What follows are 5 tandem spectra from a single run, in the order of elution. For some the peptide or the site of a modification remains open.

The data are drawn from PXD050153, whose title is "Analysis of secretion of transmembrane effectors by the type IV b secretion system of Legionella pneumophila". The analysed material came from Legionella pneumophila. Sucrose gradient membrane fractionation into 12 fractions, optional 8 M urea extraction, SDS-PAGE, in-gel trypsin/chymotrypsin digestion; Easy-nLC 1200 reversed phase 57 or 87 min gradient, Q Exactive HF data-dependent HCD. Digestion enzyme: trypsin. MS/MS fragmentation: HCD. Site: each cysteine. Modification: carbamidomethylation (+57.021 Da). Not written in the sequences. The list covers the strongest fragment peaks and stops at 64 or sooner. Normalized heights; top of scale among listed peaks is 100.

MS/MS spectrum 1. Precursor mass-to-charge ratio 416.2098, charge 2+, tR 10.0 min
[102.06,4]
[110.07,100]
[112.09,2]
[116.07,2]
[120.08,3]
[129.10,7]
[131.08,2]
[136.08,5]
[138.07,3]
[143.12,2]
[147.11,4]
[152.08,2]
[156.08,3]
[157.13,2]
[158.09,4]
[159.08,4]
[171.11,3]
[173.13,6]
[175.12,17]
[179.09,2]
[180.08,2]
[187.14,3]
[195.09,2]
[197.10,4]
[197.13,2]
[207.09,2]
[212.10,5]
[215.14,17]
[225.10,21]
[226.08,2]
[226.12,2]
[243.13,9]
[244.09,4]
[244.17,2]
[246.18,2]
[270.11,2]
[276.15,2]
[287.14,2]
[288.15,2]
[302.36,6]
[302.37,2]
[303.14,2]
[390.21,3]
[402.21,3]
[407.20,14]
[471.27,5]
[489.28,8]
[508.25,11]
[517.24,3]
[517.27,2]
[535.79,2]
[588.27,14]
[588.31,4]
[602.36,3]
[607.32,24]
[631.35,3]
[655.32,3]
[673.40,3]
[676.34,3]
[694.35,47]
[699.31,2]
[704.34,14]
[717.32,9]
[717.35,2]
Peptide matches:
  HSVGFER, probability 0.95
Precursor mass error: +1.9 ppm | Cleavages seen: 4 of 6 | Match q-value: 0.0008
Explained peaks:
[102.06,4] <imm(E)>
[110.07,100] <imm(H)>
[112.09,2] <imm(R-NH3)>
[116.07,2] <unknown>
[120.08,3] <imm(F)>
[129.10,7] <unknown>
[131.08,2] <unknown>
[136.08,5] <unknown>
[138.07,3] <unknown>
[143.12,2] <unknown>
[147.11,4] <unknown>
[152.08,2] <unknown>
[156.08,3] <unknown>
[157.13,2] <unknown>
[158.09,4] <y1-NH3>
[159.08,4] <unknown>
[171.11,3] <unknown>
[173.13,6] <unknown>
[175.12,17] <y1>
[179.09,2] <unknown>
[180.08,2] <unknown>
[187.14,3] <unknown>
[195.09,2] <unknown>
[197.10,4] <a2>
[197.13,2] <unknown>
[207.09,2] <b2-H2O>
[212.10,5] <unknown>
[215.14,17] <unknown>
[225.10,21] <b2>
[226.08,2] <unknown>
[226.12,2] <unknown>
[243.13,9] <unknown>
[244.09,4] <unknown>
[244.17,2] <unknown>
[246.18,2] <unknown>
[270.11,2] <unknown>
[276.15,2] <unknown>
[287.14,2] <y2-NH3>
[288.15,2] <unknown>
[302.36,6] <unknown>
[302.37,2] <unknown>
[303.14,2] <unknown>
[390.21,3] <unknown>
[402.21,3] <unknown>
[407.20,14] <parent-H2O++>
[471.27,5] <unknown>
[489.28,8] <unknown>
[508.25,11] <y4>
[517.24,3] <unknown>
[517.27,2] <unknown>
[535.79,2] <unknown>
[588.27,14] <unknown>
[588.31,4] <unknown>
[602.36,3] <unknown>
[607.32,24] <y5>
[631.35,3] <unknown>
[655.32,3] <unknown>
[673.40,3] <unknown>
[676.34,3] <y6-H2O>
[694.35,47] <y6>
[699.31,2] <unknown>
[704.34,14] <unknown>
[717.32,9] <unknown>
[717.35,2] <unknown>

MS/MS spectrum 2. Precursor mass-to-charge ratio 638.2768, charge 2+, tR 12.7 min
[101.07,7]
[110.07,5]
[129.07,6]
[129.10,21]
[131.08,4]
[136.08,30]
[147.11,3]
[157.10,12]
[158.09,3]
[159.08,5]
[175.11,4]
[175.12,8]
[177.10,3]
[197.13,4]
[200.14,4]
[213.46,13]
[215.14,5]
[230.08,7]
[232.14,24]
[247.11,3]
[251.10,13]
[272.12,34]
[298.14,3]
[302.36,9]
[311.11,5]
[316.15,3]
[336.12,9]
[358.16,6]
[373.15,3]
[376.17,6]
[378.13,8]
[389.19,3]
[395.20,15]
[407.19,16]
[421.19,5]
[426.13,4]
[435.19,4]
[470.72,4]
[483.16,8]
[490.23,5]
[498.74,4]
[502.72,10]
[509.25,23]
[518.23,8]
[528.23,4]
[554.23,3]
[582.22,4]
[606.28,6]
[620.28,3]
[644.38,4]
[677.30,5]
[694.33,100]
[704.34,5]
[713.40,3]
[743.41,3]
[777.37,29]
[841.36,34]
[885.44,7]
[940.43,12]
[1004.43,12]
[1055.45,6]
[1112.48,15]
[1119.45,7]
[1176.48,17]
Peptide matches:
  VGDYM[Oxidation]GQNYGR, probability 0.99
Precursor mass error: +3.2 ppm | Cleavages seen: 9 of 10 | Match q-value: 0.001
Explained peaks:
[101.07,7] <imm(Q)>
[110.07,5] <unknown>
[129.07,6] <unknown>
[129.10,21] <a2>
[131.08,4] <unknown>
[136.08,30] <imm(Y)>
[147.11,3] <unknown>
[157.10,12] <b2>
[158.09,3] <y1-NH3>
[159.08,5] <unknown>
[175.11,4] <unknown>
[175.12,8] <y1>
[177.10,3] <unknown>
[197.13,4] <unknown>
[200.14,4] <unknown>
[213.46,13] <unknown>
[215.14,5] <unknown>
[230.08,7] <unknown>
[232.14,24] <y2>
[247.11,3] <unknown>
[251.10,13] <unknown>
[272.12,34] <b3>
[298.14,3] <unknown>
[302.36,9] <unknown>
[311.11,5] <internal YM[Oxidation]>
[316.15,3] <unknown>
[336.12,9] <internal GDY>
[358.16,6] <unknown>
[373.15,3] <unknown>
[376.17,6] <unknown>
[378.13,8] <unknown>
[389.19,3] <y7-CH4SO++>
[395.20,15] <y3>
[407.19,16] <a4>
[421.19,5] <y7++>
[426.13,4] <internal DYM[Oxidation]>
[435.19,4] <b4>
[470.72,4] <y8-CH4SO++>
[483.16,8] <internal GDYM[Oxidation]>
[490.23,5] <unknown>
[498.74,4] <unknown>
[502.72,10] <y8++>
[509.25,23] <y4>
[518.23,8] <b5-CH4SO>
[528.23,4] <unknown>
[554.23,3] <a5>
[582.22,4] <b5>
[606.28,6] <parent-CH4SO++>
[620.28,3] <y5-NH3>
[644.38,4] <unknown>
[677.30,5] <y6-NH3>
[694.33,100] <y6>
[704.34,5] <unknown>
[713.40,3] <unknown>
[743.41,3] <unknown>
[777.37,29] <y7-CH4SO>
[841.36,34] <y7>
[885.44,7] <unknown>
[940.43,12] <y8-CH4SO>
[1004.43,12] <y8>
[1055.45,6] <y9-CH4SO>
[1112.48,15] <y10-CH4SO>
[1119.45,7] <y9>
[1176.48,17] <y10>

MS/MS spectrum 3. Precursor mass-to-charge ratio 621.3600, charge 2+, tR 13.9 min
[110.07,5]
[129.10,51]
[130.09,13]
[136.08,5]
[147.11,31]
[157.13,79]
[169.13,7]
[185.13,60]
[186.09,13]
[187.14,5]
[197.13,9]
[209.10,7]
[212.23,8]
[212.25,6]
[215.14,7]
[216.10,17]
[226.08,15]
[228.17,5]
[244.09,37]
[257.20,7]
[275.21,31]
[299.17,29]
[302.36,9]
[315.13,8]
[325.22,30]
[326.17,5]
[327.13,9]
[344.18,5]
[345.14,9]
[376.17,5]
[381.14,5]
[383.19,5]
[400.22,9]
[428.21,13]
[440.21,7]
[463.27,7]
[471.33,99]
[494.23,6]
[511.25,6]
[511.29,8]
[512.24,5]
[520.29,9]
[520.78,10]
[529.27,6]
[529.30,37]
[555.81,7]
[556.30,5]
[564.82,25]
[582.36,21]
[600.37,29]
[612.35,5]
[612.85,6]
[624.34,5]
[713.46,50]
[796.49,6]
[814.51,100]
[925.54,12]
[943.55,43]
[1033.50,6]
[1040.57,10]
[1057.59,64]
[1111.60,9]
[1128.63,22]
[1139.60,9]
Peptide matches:
  LANETLEPVKK, probability 0.99
Precursor mass error: +2.2 ppm | Cleavages seen: 9 of 10 | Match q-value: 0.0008 | Protein match: Tetratricopeptide repeat domain 8 (lpg0765, Q5ZXG6) | Protein's organism: Legionella pneumophila
Explained peaks:
[110.07,5] <unknown>
[129.10,51] <y1-H2O>
[130.09,13] <y1-NH3>
[136.08,5] <unknown>
[147.11,31] <y1>
[157.13,79] <a2>
[169.13,7] <internal PV-CO>
[185.13,60] <b2>
[186.09,13] <internal AN>
[187.14,5] <internal TL-CO>
[197.13,9] <internal PV>
[209.10,7] <unknown>
[212.23,8] <unknown>
[212.25,6] <unknown>
[215.14,7] <internal TL>
[216.10,17] <internal NE-CO>
[226.08,15] <internal NE-H2O>
[228.17,5] <internal VK>
[244.09,37] <internal NE>
[257.20,7] <y2-H2O>
[275.21,31] <y2>
[299.17,29] <b3>
[302.36,9] <unknown>
[315.13,8] <internal ANE>
[325.22,30] <internal PVK>
[326.17,5] <internal EPV>
[327.13,9] <internal NET-H2O>
[344.18,5] <internal ETL>
[345.14,9] <internal NET>
[376.17,5] <unknown>
[381.14,5] <unknown>
[383.19,5] <unknown>
[400.22,9] <a4>
[428.21,13] <b4>
[440.21,7] <unknown>
[463.27,7] <y8-H2O++>
[471.33,99] <y4>
[494.23,6] <unknown>
[511.25,6] <b5-H2O>
[511.29,8] <unknown>
[512.24,5] <b5-NH3>
[520.29,9] <y9-H2O++>
[520.78,10] <y9-NH3++>
[529.27,6] <b5>
[529.30,37] <y9++>
[555.81,7] <y10-H2O++>
[556.30,5] <y10-NH3++>
[564.82,25] <y10++>
[582.36,21] <y5-H2O>
[600.37,29] <y5>
[612.35,5] <parent-H2O++>
[612.85,6] <parent-NH3++>
[624.34,5] <b6-H2O>
[713.46,50] <y6>
[796.49,6] <y7-H2O>
[814.51,100] <y7>
[925.54,12] <y8-H2O>
[943.55,43] <y8>
[1033.50,6] <unknown>
[1040.57,10] <y9-NH3>
[1057.59,64] <y9>
[1111.60,9] <y10-NH3>
[1128.63,22] <y10>
[1139.60,9] <unknown>

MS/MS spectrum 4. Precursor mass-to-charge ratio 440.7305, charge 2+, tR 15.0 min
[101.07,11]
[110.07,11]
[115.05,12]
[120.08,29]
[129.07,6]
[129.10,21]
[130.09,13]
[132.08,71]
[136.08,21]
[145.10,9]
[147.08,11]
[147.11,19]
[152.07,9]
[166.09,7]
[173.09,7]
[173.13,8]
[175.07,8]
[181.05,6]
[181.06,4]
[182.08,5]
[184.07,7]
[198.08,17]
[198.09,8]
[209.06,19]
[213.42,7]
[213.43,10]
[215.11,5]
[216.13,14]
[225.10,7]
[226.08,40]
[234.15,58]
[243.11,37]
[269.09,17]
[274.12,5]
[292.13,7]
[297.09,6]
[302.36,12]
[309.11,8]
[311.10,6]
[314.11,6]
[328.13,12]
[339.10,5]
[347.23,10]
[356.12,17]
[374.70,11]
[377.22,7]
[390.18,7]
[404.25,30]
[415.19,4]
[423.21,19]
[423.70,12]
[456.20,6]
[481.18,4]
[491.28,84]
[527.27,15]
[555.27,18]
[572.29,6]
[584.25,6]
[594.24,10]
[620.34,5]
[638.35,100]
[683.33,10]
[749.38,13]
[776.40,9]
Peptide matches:
  NQFSGLSK, probability 0.99
Precursor mass error: +1.6 ppm | Cleavages seen: 6 of 7 | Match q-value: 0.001
Explained peaks:
[101.07,11] <imm(Q)>
[110.07,11] <unknown>
[115.05,12] <unknown>
[120.08,29] <imm(F)>
[129.07,6] <unknown>
[129.10,21] <y1-H2O>
[130.09,13] <y1-NH3>
[132.08,71] <unknown>
[136.08,21] <unknown>
[145.10,9] <unknown>
[147.08,11] <unknown>
[147.11,19] <y1>
[152.07,9] <unknown>
[166.09,7] <unknown>
[173.09,7] <unknown>
[173.13,8] <unknown>
[175.07,8] <unknown>
[181.05,6] <unknown>
[181.06,4] <unknown>
[182.08,5] <unknown>
[184.07,7] <unknown>
[198.08,17] <unknown>
[198.09,8] <unknown>
[209.06,19] <unknown>
[213.42,7] <unknown>
[213.43,10] <unknown>
[215.11,5] <a2>
[216.13,14] <y2-H2O>
[225.10,7] <b2-H2O>
[226.08,40] <b2-NH3>
[234.15,58] <y2>
[243.11,37] <b2>
[269.09,17] <unknown>
[274.12,5] <internal FSG-H2O>
[292.13,7] <internal FSG>
[297.09,6] <unknown>
[302.36,12] <unknown>
[309.11,8] <unknown>
[311.10,6] <unknown>
[314.11,6] <unknown>
[328.13,12] <unknown>
[339.10,5] <unknown>
[347.23,10] <y3>
[356.12,17] <unknown>
[374.70,11] <y7-H2O++>
[377.22,7] <unknown>
[390.18,7] <b3>
[404.25,30] <y4>
[415.19,4] <unknown>
[423.21,19] <unknown>
[423.70,12] <unknown>
[456.20,6] <unknown>
[481.18,4] <unknown>
[491.28,84] <y5>
[527.27,15] <unknown>
[555.27,18] <unknown>
[572.29,6] <unknown>
[584.25,6] <unknown>
[594.24,10] <unknown>
[620.34,5] <y6-H2O>
[638.35,100] <y6>
[683.33,10] <unknown>
[749.38,13] <y7-NH3>
[776.40,9] <unknown>

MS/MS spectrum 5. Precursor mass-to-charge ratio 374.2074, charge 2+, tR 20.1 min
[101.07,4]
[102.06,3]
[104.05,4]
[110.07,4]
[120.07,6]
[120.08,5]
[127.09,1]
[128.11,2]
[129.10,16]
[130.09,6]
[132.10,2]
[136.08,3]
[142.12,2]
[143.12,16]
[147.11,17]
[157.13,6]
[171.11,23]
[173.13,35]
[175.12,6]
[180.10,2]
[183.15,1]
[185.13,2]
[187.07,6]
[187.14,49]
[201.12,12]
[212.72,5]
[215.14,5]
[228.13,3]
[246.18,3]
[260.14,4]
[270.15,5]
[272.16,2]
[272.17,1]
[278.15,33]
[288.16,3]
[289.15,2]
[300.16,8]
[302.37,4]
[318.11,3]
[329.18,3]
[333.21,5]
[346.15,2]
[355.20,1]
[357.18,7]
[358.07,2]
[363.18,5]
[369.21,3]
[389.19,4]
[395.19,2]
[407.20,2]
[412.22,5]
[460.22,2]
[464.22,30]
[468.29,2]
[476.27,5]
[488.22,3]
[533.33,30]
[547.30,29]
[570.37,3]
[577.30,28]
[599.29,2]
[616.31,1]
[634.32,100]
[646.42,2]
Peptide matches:
  LGAVMEK, probability 0.65
  LGAVEMK, probability 0.20
Explained peaks for the first candidate:
[101.07,4] <unknown>
[102.06,3] <imm(E)>
[104.05,4] <imm(M)>
[110.07,4] <unknown>
[120.07,6] <unknown>
[120.08,5] <unknown>
[127.09,1] <unknown>
[128.11,2] <unknown>
[129.10,16] <y1-H2O>
[130.09,6] <y1-NH3>
[132.10,2] <unknown>
[136.08,3] <unknown>
[142.12,2] <unknown>
[143.12,16] <a2>
[147.11,17] <y1>
[157.13,6] <unknown>
[171.11,23] <b2>
[173.13,35] <unknown>
[175.12,6] <unknown>
[180.10,2] <unknown>
[183.15,1] <unknown>
[185.13,2] <unknown>
[187.07,6] <unknown>
[187.14,49] <unknown>
[201.12,12] <unknown>
[212.72,5] <unknown>
[215.14,5] <unknown>
[228.13,3] <internal GAV>
[246.18,3] <unknown>
[260.14,4] <unknown>
[270.15,5] <unknown>
[272.16,2] <unknown>
[272.17,1] <unknown>
[278.15,33] <unknown>
[288.16,3] <unknown>
[289.15,2] <y5++>
[300.16,8] <unknown>
[302.37,4] <unknown>
[318.11,3] <unknown>
[329.18,3] <unknown>
[333.21,5] <unknown>
[346.15,2] <unknown>
[355.20,1] <unknown>
[357.18,7] <unknown>
[358.07,2] <unknown>
[363.18,5] <unknown>
[369.21,3] <unknown>
[389.19,4] <y3-H2O>
[395.19,2] <unknown>
[407.20,2] <y3>
[412.22,5] <unknown>
[460.22,2] <unknown>
[464.22,30] <unknown>
[468.29,2] <unknown>
[476.27,5] <unknown>
[488.22,3] <unknown>
[533.33,30] <unknown>
[547.30,29] <unknown>
[570.37,3] <unknown>
[577.30,28] <y5>
[599.29,2] <unknown>
[616.31,1] <y6-H2O>
[634.32,100] <y6>
[646.42,2] <unknown>